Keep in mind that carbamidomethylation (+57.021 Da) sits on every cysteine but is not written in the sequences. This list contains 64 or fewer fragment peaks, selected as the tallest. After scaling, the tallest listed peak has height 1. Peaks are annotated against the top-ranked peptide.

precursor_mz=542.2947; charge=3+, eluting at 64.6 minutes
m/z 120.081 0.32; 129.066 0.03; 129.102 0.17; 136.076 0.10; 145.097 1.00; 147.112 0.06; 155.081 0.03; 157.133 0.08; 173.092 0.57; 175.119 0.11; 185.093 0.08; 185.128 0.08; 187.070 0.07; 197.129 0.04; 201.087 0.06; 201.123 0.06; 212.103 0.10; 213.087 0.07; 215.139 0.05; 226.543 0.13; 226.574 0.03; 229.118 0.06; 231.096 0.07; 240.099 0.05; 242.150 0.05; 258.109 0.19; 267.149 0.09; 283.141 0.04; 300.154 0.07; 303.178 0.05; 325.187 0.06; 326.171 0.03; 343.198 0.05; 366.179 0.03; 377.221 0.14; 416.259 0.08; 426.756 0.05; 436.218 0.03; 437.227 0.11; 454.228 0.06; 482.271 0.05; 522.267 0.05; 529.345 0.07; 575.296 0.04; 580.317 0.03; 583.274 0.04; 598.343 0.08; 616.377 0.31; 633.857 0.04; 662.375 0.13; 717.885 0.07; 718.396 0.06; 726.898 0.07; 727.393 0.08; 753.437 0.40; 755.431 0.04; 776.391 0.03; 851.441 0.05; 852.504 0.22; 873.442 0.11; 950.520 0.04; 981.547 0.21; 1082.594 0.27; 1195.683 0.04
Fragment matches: 175.119 [y1 +R]; 303.178 [y2 +Q]; 416.259 [y3 +L]; 529.345 [y4 +I]; 616.377 [y5 +S]; 753.437 [y6 +H]; 377.221 [y6++]; 852.504 [y7 +V]; 426.756 [y7++]; 981.547 [y8 +E]; 1082.594 [y9 +T]; 1195.683 [y10 +L]; 598.343 [y10++]; 633.857 [y11++ +A]; 662.375 [y12++ +G]; 726.898 [y13++ +E]; 173.092 [b2 +TA]; 482.271 [y8-H2O++]; 717.885 [y13-H2O++]; 155.081 [b2-H2O]; 145.097 [a2]; 129.066 [int(GA)]; 157.133 [int(AL-CO)]; 185.128 [int(AL)]; 187.070 [int(EG)]; 197.129 [int(LT-H2O)]; 201.087 [int(AE)]; 201.123 [int(SI)]; 213.087 [int(TE-H2O)]; 215.139 [int(LT)]; 229.118 [int(EV)]; 231.096 [int(TE)]; 240.099 [int(AEG-H2O)]; 242.150 [int(LQ)]; 258.109 [int(AEG)]; 343.198 [int(GALT)]; 366.179 [int(EVH)]; 727.393 [y13++ M+1]
Peptide call: TAEGALTEVHSILQR (0.99)
Formula: C69H117N21O24 | Theoretical neutral mass: 1623.8580 Da | Precursor error: +2.6 ppm | Explained intensity: 72% | Source protein: Flagellin (Ferpe_1849, H9UEF6) | Species: Fervidobacterium pennivorans | Neutral mass: 1623.862 Da | Residues whose order the peaks leave open: T1-A2

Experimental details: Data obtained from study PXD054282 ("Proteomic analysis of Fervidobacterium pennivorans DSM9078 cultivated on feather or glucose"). Taxonomy: Fervidobacterium pennivorans DSM 9078. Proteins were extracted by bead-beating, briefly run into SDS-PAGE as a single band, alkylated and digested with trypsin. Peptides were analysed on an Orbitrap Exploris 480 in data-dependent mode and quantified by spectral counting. Sample conditions: strain: DSM 9078; genome: CP003260. The digesting enzyme was trypsin. Mass spectrometer: Orbitrap Exploris 480.